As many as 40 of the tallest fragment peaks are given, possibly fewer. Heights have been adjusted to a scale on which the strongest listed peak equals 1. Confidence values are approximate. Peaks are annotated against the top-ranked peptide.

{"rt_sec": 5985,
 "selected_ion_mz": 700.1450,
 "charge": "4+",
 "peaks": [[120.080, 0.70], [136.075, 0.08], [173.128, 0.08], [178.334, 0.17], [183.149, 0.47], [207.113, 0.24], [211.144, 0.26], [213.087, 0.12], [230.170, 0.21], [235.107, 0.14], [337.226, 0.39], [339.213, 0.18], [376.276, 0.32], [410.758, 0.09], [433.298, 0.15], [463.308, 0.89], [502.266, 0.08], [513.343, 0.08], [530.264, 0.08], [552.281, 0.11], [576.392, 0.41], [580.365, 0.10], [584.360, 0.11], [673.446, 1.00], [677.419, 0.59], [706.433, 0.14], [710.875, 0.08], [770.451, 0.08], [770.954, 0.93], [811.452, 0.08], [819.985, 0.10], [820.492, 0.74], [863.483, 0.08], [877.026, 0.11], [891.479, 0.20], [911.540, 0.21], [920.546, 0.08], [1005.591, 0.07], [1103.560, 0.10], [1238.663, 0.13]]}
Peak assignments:
- 120.08: F immonium
- 136.08: Y immonium
- 183.15: internal-LP-CO
- 207.11: a2+
- 211.14: internal-LP
- 213.09: internal-PD
- 230.17: cleaved tag
- 235.11: b2+
- 337.23: y4++
- 376.28: y1+
- 410.76: y5++
- 463.31: y2+
- 530.26: internal-PDIGF
- 576.39: y3+
- 584.36: internal-PEK[TMT6plex]
- 673.45: y4+
- 891.48: internal-PEK[TMT6plex]SGY
- 1238.66: b9+
Top hit: SFLPEK[TMT6plex]SGYPDIGFPLFPLSK[TMT6plex]
How sure: 90%
Alternative assignments: none close
PTMs: a TMT 6/10/11-plex tag on K6 and a TMT 6/10/11-plex tag on K21; Formula: C130[13C]8H207N25[15N]2O34; Share of listed intensity explained: 57%; Bond coverage: 7 of 20; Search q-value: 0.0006; Protein: (E3-independent) E2 ubiquitin-conjugating enzyme (UBE2O, Q9C0C9); Location: 1243-1263

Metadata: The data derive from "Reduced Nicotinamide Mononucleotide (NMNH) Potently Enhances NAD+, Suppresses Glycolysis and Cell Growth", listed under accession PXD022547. Species: Homo sapiens. Sample details: material: cultured cells. The digestion used trypsin. Run on Orbitrap Fusion Lumos, fragmented with HCD.